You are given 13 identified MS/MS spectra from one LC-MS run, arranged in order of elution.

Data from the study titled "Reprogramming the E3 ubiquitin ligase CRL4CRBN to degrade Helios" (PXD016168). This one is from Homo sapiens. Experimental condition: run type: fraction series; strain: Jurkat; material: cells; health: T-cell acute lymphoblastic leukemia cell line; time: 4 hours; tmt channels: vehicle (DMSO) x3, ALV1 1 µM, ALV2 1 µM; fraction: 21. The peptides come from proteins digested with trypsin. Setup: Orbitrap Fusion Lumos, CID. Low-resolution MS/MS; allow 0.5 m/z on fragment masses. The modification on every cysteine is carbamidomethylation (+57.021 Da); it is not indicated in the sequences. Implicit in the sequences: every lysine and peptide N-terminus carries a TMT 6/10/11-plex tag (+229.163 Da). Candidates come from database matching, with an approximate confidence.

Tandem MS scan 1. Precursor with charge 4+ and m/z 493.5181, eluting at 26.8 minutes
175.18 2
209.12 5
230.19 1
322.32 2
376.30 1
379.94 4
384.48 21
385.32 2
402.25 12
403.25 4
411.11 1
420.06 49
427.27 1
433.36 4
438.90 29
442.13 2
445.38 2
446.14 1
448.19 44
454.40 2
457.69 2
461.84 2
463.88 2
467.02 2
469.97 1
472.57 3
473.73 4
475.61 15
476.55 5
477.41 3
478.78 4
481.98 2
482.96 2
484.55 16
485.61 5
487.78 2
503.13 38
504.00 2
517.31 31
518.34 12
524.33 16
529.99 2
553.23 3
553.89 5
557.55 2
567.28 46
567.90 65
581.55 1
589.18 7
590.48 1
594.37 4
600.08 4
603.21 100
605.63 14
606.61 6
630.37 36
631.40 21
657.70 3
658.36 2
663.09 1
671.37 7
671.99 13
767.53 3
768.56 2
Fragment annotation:
603.21,b7 2+
420.06,y7 2+
567.28,b6 2+
448.19,b8 3+
503.13,b5 2+
630.37,y5
517.31,y4
384.48,y6 2+
484.55,y8 2+
524.33,b10 3+
475.61,y8-H2O 2+ or y8-NH3 2+
402.25,y3
518.34,y4 13C
671.37,b8 2+
403.25,y3 13C
767.53,y6
175.18,y1
ID: KGNMDEAHIDQVR [near certain, 99%]
Molecular formula: C77[13C]8H141N23[15N]2O26S
Taxon: Homo sapiens
Observed mass: 1970.043 Da

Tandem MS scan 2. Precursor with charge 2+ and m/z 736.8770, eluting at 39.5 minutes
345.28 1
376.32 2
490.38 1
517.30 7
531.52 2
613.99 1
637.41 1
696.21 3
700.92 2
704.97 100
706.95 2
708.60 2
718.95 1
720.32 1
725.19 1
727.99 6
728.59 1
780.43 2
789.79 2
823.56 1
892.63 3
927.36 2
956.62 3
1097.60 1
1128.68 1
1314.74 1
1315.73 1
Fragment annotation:
517.30,b3
727.99,parent-H2O 2+
956.62,y6
376.32,y1
345.28,b1
637.41,y3
490.38,y2
ID: DGDM[Oxidation]TAFNK [very likely, 90%]
Molecular formula: C57[13C]8H103N13[15N]2O21S
Taxon: Homo sapiens
Observed mass: 1471.739 Da

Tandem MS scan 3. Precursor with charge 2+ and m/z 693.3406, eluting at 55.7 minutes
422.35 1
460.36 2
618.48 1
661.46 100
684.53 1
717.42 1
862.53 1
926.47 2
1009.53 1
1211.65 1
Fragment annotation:
460.36,y3
926.47,b5
717.42,y5
1211.65,b7
1009.53,y7
ID: M[Oxidation]YEQEWVR [very likely, 90%]
Molecular formula: C59[13C]4H93N14[15N]O18S
Taxon: Homo sapiens
Observed mass: 1384.667 Da

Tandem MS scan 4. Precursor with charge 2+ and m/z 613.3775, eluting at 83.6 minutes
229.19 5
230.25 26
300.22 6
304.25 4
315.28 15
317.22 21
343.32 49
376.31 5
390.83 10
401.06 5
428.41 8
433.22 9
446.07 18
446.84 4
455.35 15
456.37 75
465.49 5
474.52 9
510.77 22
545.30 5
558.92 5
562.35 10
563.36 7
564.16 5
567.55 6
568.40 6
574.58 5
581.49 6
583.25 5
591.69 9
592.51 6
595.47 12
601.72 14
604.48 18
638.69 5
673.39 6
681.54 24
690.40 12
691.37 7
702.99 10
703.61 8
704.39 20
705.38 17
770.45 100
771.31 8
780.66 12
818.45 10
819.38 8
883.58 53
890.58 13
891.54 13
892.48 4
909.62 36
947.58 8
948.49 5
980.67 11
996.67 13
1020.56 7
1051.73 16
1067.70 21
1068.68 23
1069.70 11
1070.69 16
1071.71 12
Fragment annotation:
770.45,y7
456.37,b2
883.58,y8
343.32,b1
909.62,b6
681.54,b4
317.22,y3
604.48,parent-H2O 2+
1051.73,b8
315.28,a1
891.54,b6-H2O
780.66,b5
980.67,b7
428.41,a2
771.31,y7 13C
673.39,y6
300.22,y3-NH3
545.30,y5
229.19,y2-NH3
892.48,b6-H2O 13C
ID: LLPQVEAAR [near certain, 99%]
Molecular formula: C52[13C]4H97N14[15N]O15
Taxon: Homo sapiens
Observed mass: 1224.740 Da

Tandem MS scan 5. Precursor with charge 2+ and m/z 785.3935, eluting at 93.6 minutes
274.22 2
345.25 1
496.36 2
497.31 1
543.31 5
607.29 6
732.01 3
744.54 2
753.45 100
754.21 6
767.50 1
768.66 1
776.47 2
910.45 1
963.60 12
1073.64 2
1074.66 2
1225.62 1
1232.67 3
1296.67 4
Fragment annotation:
963.60,y9
607.29,b3
1296.67,b10
776.47,parent-H2O 2+
274.22,y2
910.45,b6
1225.62,y11
345.25,b1
ID: DM[Oxidation]DGFVSGLEVR [very likely, 90%]
Molecular formula: C64[13C]4H109N16[15N]O23S
Taxon: Homo sapiens
Observed mass: 1568.772 Da

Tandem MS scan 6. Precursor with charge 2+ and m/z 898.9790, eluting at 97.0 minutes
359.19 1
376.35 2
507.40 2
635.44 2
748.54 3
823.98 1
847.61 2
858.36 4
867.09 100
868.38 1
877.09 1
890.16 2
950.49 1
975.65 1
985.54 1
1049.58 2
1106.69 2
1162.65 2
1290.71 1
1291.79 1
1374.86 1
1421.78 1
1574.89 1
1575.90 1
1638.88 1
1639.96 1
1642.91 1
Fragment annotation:
748.54,y4
635.44,y3
1049.58,b7
1162.65,b8
507.40,y2
376.35,y1
1290.71,b9
950.49,b6
ID: EM[Oxidation]GQMQVLQMK [very likely, 85%]
Molecular formula: C70[13C]8H135N17[15N]2O22S3
Taxon: Homo sapiens
Observed mass: 1795.943 Da

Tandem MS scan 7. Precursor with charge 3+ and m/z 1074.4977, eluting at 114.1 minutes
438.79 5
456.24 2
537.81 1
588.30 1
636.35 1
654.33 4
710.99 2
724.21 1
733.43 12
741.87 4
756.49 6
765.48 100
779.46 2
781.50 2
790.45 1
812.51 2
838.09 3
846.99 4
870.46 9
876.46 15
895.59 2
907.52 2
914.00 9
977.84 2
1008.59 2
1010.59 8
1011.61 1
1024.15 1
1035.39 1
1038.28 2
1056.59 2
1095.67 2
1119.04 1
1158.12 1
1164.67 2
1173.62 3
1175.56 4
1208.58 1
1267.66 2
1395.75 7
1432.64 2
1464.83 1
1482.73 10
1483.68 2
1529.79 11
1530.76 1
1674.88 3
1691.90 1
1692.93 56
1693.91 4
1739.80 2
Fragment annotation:
765.48,y13 2+
1692.93,b14
876.46,y7
1529.79,y13
1482.73,b12
870.46,y15 2+
914.00,y16 2+
1395.75,b11
756.49,y13-H2O 2+
438.79,y7 2+
741.87,b12 2+
1693.91,b14 13C
1175.56,y10
846.99,b14 2+
1173.62,b20 2+
1674.88,b14-H2O
838.09,b14-H2O 2+
1008.59,b7
1267.66,b10
781.50,b13-H2O 2+
1164.67,b20-H2O 2+
1432.64,y12
907.52,b6
1095.67,b8
1483.68,b12 13C
1530.76,y13 13C
ID: YSLADQTSGDQSPLPPCTPTPPCAEM[Oxidation]R [near certain, 99%]
Molecular formula: C132[13C]4H214N35[15N]O48S3
Taxon: Homo sapiens
Observed mass: 3220.471 Da

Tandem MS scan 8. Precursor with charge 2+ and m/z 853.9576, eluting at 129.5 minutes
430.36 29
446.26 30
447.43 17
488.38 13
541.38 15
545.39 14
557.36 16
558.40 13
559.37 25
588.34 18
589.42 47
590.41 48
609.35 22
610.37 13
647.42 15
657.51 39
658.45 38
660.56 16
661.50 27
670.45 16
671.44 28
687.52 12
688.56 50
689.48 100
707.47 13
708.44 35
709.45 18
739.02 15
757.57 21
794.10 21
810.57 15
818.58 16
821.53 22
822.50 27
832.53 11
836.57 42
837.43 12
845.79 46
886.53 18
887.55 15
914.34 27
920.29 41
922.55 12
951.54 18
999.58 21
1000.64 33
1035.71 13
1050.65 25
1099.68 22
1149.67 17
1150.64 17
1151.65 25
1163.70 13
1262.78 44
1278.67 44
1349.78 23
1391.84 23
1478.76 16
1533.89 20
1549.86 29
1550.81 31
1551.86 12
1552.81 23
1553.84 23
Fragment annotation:
708.44,b4
446.26,b2
671.44,y5
609.35,b3
821.53,b5
999.58,y8
886.53,y7
709.45,b4 13C
557.36,y4
922.55,b6
ID: SEYVITNNPWVR [very likely, 90%]
Molecular formula: C75[13C]4H120N19[15N]O22
Taxon: Homo sapiens
Observed mass: 1705.901 Da

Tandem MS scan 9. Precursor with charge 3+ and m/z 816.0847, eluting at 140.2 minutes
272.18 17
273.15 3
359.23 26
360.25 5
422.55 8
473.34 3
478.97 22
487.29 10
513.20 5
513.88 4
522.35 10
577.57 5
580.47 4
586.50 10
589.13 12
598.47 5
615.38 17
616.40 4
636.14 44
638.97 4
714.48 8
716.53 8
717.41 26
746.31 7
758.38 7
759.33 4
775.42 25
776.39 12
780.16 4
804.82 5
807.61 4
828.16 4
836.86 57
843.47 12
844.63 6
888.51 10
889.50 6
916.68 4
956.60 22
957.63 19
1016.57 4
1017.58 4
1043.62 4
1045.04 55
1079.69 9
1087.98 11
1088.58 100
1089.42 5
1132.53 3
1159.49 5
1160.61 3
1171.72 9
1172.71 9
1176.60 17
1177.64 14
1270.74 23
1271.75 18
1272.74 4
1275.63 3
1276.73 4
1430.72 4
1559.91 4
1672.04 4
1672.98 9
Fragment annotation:
836.86,b13 2+
636.14,b10 2+
359.23,y3
775.42,y6
1270.74,b10
956.60,b7
478.97,b7 2+
1271.75,b10 13C
1176.60,y9
615.38,y5
272.18,y2
1177.64,y9 13C
589.13,y9 2+
843.47,b6
776.39,y6 13C
1087.98,b17 2+
522.35,b8 2+
487.29,y4
586.50,b4 or b9 2+
888.51,y7
1171.72,b9
422.55,b6 2+
714.48,b5
758.38,y6-NH3
844.63,b6 13C
889.50,y7 13C
1159.49,y9-NH3
360.25,y3 13C
577.57,b9-H2O 2+
1043.62,b8
1016.57,y8
1672.04,b13
780.16,b12 2+
1430.72,b11
616.40,y5 13C
759.33,y6-NH3 13C
916.68,b14 2+
1160.61,y9-NH3 13C
473.34,b3
1275.63,y10
ID: ATALQEISQVCQLCQQSPR [near certain, 99%]
Molecular formula: C98[13C]4H173N30[15N]O34S2
Taxon: Homo sapiens
Observed mass: 2445.232 Da

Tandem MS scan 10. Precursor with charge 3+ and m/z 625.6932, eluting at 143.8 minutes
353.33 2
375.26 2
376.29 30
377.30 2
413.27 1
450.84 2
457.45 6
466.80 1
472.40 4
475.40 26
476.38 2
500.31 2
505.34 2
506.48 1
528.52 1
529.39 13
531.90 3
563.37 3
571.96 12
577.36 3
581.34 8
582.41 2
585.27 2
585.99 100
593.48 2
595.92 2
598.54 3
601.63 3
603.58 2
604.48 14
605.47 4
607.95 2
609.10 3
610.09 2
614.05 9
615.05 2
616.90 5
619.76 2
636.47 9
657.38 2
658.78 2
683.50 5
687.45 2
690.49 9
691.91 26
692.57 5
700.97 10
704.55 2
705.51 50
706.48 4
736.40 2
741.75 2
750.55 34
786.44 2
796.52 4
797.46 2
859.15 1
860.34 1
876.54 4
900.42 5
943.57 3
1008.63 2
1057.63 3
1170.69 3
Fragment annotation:
585.99,b8 2+
705.51,y4
750.55,b11 2+
376.29,y1
475.40,y2
691.91,b10-H2O 2+
604.48,y3
529.39,b7 2+
700.97,b10 2+ or y10-H2O 2+
636.47,b9 2+
683.50,b4
472.40,b6 2+
706.48,y4 13C
796.52,b5
605.47,y3 13C
1170.69,b8
943.57,b6
1057.63,b7
687.45,y4-H2O
377.30,y1 13C
476.38,y2 13C
797.46,b5 13C
ID: NLPEIM[Oxidation]NITEVK [near certain, 99%]
Molecular formula: C77[13C]8H145N17[15N]2O25S
Taxon: Homo sapiens
Observed mass: 1874.058 Da

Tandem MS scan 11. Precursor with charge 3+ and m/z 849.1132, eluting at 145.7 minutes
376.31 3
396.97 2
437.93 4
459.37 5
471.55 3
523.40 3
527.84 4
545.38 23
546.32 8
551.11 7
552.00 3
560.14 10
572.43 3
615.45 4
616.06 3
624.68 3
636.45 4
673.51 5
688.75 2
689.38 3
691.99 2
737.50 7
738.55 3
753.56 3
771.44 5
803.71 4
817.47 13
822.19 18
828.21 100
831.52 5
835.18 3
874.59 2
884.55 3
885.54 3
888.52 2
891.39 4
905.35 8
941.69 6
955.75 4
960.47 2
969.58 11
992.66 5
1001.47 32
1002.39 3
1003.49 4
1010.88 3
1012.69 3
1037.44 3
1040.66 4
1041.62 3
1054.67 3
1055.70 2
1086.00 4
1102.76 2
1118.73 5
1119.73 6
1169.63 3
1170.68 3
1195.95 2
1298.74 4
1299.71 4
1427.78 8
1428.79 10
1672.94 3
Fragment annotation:
1001.47,y15 2+
545.38,b3
560.14,y7 2+
546.32,b3 13C
1427.78,b11
737.50,y4
941.69,b7
1118.73,y7
831.52,y12 2+
771.44,b5
1040.66,b8
955.75,b15 2+
1298.74,b10
1299.71,b10 13C
437.93,y5 2+
636.45,y3
884.55,b6
376.31,y1
738.55,y4 13C
1169.63,b9
1041.62,b8 13C
523.40,y2
1170.68,b9 13C
874.59,y5
ID: LSDPELGVEEEPFHTIM[Oxidation]K [near certain, 99%]
Molecular formula: C108[13C]8H183N23[15N]2O36S
Taxon: Homo sapiens
Observed mass: 2544.318 Da

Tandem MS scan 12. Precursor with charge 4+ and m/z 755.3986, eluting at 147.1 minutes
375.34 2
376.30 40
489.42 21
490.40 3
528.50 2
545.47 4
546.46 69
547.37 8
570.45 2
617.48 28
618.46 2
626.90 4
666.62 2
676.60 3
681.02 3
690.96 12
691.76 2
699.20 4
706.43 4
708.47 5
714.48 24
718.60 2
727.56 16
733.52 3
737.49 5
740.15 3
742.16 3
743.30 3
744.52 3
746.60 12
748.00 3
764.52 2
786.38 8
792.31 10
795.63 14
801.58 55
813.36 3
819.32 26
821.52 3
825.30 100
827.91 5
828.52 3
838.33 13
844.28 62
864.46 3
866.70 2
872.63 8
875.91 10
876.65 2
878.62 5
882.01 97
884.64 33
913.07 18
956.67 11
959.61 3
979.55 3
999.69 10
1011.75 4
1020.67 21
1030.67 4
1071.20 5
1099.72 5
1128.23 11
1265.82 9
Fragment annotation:
546.46,y3
376.30,y1
617.48,y4
1020.67,b16 2+
489.42,y2
913.07,b14 2+
690.96,b10 2+
746.60,y5-H2O
956.67,b15 2+
1128.23,b19 2+
1265.82,b22 2+
547.37,y3 13C
786.38,b5
1071.20,b17 2+
827.91,b12 2+
878.62,y7
1099.72,b18 2+
821.52,y6
979.55,y8
764.52,y5
618.46,y4 13C
528.50,y3-H2O
ID: EVQTVSEHIQNCLGSQTGGFAGIK [near certain, 99%]
Molecular formula: C124[13C]8H214N34[15N]2O42S
Taxon: Homo sapiens
Observed mass: 3017.565 Da

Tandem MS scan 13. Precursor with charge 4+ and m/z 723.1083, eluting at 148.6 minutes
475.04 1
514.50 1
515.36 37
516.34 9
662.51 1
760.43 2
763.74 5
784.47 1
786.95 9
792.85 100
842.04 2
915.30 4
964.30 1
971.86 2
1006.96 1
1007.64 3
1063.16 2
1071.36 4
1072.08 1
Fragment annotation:
792.85,y22 3+
515.36,b3
516.34,b3 13C
1071.36,y20 2+
915.30,y17 2+
ID: GLDPHQALFGTSGEHFNLFSGGSER [very likely, 90%]
Molecular formula: C125[13C]4H190N35[15N]O40
Taxon: Homo sapiens
Observed mass: 2888.404 Da